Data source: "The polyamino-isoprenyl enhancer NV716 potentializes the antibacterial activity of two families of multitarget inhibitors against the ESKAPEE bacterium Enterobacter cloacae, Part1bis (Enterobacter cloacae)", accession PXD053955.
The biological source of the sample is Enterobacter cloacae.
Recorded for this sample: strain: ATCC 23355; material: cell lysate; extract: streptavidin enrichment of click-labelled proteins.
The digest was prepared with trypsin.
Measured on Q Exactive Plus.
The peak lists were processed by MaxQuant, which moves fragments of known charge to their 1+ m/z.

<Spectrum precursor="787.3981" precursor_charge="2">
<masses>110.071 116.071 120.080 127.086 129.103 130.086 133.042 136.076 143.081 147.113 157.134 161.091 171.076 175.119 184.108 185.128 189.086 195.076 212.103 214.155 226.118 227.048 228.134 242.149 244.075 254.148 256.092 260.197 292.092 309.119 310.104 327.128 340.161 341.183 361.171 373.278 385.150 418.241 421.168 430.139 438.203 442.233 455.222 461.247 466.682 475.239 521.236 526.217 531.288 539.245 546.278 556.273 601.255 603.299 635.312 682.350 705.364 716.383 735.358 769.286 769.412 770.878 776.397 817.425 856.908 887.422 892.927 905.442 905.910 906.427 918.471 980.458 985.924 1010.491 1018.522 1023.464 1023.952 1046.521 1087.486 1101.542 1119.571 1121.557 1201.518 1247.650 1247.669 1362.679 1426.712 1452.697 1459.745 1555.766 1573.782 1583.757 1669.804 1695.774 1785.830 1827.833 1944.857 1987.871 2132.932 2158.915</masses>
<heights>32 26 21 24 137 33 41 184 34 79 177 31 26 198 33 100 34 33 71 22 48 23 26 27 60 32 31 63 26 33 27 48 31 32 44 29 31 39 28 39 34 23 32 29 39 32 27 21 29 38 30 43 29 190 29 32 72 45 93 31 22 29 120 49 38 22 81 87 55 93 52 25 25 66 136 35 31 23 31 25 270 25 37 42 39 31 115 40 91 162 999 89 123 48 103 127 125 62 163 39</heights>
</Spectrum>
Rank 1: NPDKTLEAGC[Carbamidomethyl]DILK, probability 99%
Mods: carbamidomethylation on C10; Mass error: -0.1 ppm; Share of listed intensity explained: 41%; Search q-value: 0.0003; Source protein: Beta sliding clamp (TUM16652_31070, A0ABD0BTE7); Taxon: Enterobacter cloacae; Measured neutral mass: 1572.782 Da; Order not fixed by the main ion series: G9-D11
Marked peaks: 129.10 (y_1-H2O); 130.09 (y_1-NH3); 133.04 (immonium C(cam)); 147.11 (y_1); 184.11 (a_2); 195.08 (b_2-NH3); 212.10 (b_2); 260.20 (y_2); 309.12 (b_3-H2O); 310.10 (b_3-NH3); 327.13 (b_3); 341.18 (internal-PDK); 373.28 (y_3); 438.20 (b_4-NH3); 442.23 (internal-PDKT); 455.22 (b_4); 539.25 (b_5-NH3); 556.27 (b_5); 601.26 (b_11^2); 705.36 (y_6); 776.40 (y_7); 887.42 (y_8-H2O); 905.44 (y_8); 1018.52 (y_9); 1119.57 (y_10); 1201.52 (b_11); 1247.67 (y_11); 1362.68 (y_12); 1459.75 (y_13); 1573.78 (precursor)